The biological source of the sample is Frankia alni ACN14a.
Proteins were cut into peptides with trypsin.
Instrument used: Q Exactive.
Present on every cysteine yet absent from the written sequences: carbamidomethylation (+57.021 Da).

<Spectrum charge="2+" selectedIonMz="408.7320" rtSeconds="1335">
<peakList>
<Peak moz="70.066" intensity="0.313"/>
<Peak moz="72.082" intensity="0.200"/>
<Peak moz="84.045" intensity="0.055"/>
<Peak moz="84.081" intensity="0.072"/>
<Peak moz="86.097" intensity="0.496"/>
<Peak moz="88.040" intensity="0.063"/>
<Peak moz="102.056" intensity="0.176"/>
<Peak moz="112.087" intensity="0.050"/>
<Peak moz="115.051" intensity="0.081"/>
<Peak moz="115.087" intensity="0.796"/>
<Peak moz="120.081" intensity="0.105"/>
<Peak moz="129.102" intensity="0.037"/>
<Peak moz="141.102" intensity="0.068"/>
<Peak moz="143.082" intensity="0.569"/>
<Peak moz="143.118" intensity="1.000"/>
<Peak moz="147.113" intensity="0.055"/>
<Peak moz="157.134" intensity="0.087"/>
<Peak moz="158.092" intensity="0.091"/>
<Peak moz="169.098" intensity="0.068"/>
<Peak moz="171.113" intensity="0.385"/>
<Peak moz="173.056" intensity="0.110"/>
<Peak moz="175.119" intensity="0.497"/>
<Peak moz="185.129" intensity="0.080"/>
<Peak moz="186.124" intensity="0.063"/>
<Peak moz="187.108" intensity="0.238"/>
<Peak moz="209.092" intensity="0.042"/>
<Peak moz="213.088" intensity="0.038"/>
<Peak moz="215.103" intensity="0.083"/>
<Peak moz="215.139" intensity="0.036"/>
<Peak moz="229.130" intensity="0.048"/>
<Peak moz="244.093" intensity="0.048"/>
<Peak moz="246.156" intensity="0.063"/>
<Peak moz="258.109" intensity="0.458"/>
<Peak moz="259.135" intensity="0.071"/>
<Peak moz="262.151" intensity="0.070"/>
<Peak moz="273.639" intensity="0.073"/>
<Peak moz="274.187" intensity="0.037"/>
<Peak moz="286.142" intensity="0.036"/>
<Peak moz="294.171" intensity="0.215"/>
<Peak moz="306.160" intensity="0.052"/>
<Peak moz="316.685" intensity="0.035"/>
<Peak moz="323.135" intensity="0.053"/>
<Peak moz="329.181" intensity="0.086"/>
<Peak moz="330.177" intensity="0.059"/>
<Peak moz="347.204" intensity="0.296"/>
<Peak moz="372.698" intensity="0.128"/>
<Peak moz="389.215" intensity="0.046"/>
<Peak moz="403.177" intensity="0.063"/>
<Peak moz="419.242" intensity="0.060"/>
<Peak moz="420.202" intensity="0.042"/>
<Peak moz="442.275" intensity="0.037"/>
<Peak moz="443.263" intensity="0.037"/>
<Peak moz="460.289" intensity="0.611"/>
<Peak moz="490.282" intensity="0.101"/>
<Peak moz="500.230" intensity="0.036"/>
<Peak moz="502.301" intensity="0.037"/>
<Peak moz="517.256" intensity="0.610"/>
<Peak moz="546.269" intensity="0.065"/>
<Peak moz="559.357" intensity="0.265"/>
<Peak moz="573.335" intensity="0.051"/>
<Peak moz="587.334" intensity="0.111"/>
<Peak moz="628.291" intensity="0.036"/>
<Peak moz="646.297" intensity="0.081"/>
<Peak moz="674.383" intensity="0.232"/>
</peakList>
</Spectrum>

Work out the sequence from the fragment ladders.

Precursor m/z 408.7320, charge 2+, neutral mass 815.449 Da.

y ladder, starting at 19.018 for water plus a proton, read from the C-terminus:
y1 175.119: +156.101 = R
y2 246.156: +71.037 = A
y3 347.204: +101.048 = T
y4 460.289: +113.085 = L/I
y5 559.357: +99.068 = V
y6 674.383: +115.026 = D
Subtracting the last y ion from MH+: 142.07 = a mass that would fit A + A

For the b series, read from the N-terminus and start from a proton (1.007):
b2 143.082: +142.075 = a mass that would fit A + A
b3 258.109: +115.027 = D

That gives [142.075 Da]DVLTAR; these steps do not settle the rest. I and L are not distinguished.

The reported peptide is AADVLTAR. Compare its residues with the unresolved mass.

142.075 = AA (calculated 142.074)
Its calculated mass is 815.450 Da, and the precursor gives 815.449.

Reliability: 99%
Peak identities: V immonium = 72.082, L/I immonium = 86.097, D immonium = 88.040, R-NH3 immonium = 112.087, a2 = 115.087, b2 = 143.082, y1-NH3 = 158.092, y1 = 175.119, int DV-CO = 187.108, int DV = 215.103, int LT = 215.139, y2-NH3 = 229.130, y2 = 246.156, b3 = 258.109, int ADV = 286.142, y6-NH3²⁺ = 329.181, y3-NH3 = 330.177, y3 = 347.204, y4-H2O = 442.275, y4-NH3 = 443.263, y4 = 460.289, y5 = 559.357, y6 = 674.383